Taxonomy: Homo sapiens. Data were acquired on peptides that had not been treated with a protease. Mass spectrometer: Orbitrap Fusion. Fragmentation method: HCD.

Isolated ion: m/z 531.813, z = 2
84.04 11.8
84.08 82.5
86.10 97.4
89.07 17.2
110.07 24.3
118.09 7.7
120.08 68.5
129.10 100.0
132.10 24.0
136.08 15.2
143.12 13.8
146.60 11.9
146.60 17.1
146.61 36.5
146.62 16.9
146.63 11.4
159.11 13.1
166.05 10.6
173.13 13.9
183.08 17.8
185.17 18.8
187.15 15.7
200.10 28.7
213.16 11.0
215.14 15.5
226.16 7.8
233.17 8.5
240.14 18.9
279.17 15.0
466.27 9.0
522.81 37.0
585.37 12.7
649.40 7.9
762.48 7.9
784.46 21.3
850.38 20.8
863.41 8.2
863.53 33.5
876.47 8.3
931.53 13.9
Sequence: AQTLEKIFL
How sure: 0.99
Molecular formula: C50H83N11O14
Protein: Bromodomain-containing protein 2 (BRD2, P25440)
Protein positions: 166-174
Species: Homo sapiens
Residues the ladder does not order: A1-Q2, E5-I7
Peak annotations:
86.10,immonium L/I
84.08,immonium K-NH3
120.08,immonium F
522.81,parent-H2O++
863.53,y7+
200.10,b2+
132.10,y1+
784.46,b7+
183.08,b2-NH3+
187.15,internal-TL-CO
215.14,internal-TL
279.17,y2+
931.53,b8+
84.04,immonium E-H2O
466.27,b8++
649.40,y5+
762.48,y6+